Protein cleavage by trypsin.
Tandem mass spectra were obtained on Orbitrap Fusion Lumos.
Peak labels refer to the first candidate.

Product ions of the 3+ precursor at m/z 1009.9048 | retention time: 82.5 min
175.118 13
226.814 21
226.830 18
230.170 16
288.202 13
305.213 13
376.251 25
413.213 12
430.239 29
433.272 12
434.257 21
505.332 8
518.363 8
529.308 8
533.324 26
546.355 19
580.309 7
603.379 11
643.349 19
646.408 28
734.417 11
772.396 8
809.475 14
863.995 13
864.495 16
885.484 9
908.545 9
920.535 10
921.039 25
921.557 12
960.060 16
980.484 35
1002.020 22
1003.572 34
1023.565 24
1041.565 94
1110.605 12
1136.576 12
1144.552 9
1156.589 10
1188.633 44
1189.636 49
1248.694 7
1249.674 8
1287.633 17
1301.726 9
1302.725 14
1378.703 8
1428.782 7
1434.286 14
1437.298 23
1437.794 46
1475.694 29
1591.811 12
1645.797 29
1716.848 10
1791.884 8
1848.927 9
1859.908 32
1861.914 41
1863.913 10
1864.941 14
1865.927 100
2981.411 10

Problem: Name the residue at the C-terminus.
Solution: Arginine [R].

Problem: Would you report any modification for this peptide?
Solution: Yes, as follows: a TMTpro tag on the N-terminus and a TMTpro tag on K10.

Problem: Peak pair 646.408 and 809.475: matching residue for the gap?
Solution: The residue mass of tyrosine (Y) is 163.063, which matches the gap of 163.067.

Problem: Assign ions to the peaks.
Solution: 175.118: y1; 288.202: y2; 305.213: cleaved tag; 434.257: b1; 505.332: a2; 533.324: b2; 580.309: y4; 646.408: b3; 809.475: b4; 863.995: b10++; 864.495: b10++ M+1; 908.545: b5; 920.535: b11++; 960.060: b12-H2O++; 1023.565: b6; 1110.605: b7; 1188.633: y10; 1189.636: b8-H2O; 1301.726: y11

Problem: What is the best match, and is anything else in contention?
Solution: [TMTpro]-EVIYVDSPSK[TMTpro]LPAVNNIYELR 0.99

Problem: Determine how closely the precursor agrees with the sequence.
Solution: The computed m/z is 1009.9052; the error is therefore -0.4 ppm.

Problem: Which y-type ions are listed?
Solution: y1, y2, y4, y10 and y11.

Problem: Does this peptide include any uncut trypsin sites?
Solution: Missed cleavage count: 1; located after K10.

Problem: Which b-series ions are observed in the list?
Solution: b1, b2, b3, b4, b5, b6, b7, b10 and b11.